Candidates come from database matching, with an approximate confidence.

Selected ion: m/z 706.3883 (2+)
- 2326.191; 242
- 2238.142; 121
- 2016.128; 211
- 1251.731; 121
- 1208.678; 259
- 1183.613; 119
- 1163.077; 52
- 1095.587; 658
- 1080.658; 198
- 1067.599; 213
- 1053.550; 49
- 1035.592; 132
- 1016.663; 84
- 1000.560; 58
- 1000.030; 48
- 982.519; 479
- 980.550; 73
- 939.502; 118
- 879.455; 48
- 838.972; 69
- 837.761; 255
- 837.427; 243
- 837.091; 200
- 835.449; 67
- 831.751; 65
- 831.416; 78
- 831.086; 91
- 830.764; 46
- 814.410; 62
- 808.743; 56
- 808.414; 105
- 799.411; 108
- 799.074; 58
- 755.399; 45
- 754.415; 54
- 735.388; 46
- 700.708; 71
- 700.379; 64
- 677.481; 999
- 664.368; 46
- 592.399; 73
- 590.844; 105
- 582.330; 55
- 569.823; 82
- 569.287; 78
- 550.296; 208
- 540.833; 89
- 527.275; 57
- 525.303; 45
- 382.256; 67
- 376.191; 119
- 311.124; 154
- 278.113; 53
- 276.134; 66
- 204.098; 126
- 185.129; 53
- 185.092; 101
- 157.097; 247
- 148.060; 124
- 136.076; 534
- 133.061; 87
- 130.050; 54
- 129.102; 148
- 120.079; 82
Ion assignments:
ion	m/z
b10	1095.587
b9	982.519
b11	1208.678
b2	157.097
a10	1067.599
a2	129.102
y2	204.098
y1	133.061
immonium F	120.079
b5	569.287
y9	980.550
b8-H2O	835.449
Rank 1: GVFQHGKVEIIAN
Posterior probability: 99%
Modified residues: none
Chemical formula: C64H102N18O18
Calculated monoisotopic mass: 1410.7619 Da
Precursor mass error: +0.1 ppm
Bond coverage: 7 of 12
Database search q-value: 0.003

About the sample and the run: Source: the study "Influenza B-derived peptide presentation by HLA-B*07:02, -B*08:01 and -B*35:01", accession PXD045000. Source organism: Homo sapiens. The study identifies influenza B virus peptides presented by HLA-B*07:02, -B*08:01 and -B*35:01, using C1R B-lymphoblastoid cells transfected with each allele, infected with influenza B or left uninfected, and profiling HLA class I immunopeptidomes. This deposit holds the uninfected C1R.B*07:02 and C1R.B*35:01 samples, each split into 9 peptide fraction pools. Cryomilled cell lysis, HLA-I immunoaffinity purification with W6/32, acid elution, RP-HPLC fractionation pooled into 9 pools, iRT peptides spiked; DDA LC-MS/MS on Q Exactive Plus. Digestion enzyme: none used.